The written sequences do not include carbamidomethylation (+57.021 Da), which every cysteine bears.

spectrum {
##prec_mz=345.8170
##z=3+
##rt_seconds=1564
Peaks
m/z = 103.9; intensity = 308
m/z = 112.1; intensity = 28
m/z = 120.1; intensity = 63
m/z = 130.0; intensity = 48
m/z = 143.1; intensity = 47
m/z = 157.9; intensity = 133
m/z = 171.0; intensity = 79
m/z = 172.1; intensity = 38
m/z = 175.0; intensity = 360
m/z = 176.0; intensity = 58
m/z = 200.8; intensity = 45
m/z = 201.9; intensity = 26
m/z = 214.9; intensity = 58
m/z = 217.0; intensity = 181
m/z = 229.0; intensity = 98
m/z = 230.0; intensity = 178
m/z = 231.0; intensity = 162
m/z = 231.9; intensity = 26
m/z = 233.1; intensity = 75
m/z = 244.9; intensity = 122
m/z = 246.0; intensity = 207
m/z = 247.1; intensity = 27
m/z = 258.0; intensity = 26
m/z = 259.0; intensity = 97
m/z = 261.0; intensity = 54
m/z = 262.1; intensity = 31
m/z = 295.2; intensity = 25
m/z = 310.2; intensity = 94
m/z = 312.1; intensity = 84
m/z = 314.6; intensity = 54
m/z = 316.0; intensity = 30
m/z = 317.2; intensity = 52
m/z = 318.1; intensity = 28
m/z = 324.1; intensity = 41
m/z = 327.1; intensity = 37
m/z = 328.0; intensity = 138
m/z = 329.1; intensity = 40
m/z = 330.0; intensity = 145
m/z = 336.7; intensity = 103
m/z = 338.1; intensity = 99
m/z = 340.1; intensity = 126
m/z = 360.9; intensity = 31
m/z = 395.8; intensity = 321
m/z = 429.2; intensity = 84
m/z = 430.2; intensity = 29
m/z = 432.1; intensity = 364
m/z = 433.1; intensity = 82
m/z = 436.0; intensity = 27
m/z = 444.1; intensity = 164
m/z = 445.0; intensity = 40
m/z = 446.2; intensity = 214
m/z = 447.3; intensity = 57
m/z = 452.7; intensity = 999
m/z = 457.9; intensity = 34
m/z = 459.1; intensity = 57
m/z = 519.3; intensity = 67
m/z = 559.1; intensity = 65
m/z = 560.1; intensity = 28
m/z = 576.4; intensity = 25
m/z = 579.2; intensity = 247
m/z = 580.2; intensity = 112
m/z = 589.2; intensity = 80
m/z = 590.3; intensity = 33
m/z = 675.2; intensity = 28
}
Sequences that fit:
#1 MNDSEFHR | 99%
Modifications: none; Calculated mass: 1034.4240 Da; Share of listed intensity explained: 45%; Backbone bonds with an ion: 6 of 7; Taxon: Escherichia coli; Order not fixed by the main ion series: S4-E5
Ions assigned: {"103.9": "immonium M", "120.1": "immonium F", "157.9": "y1-NH3", "175.0": "y1", "229.0": "b2-NH3", "230.0": "y3^2+", "246.0": "b2", "312.1": "y2", "338.1": "y5^2+", "340.1": "precursor-H2O^3+", "360.9": "b3", "395.8": "y6^2+", "452.7": "y7^2+", "459.1": "y3", "675.2": "y5"}

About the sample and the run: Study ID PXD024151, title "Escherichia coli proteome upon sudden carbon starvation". Species sampled: Escherichia coli. Sample conditions: material: cells. The proteins were cleaved with trypsin. The mass spectrometer used was LTQ Orbitrap Elite, with CID as the fragmentation method. MS2 resolution: low (0.5 m/z tolerance).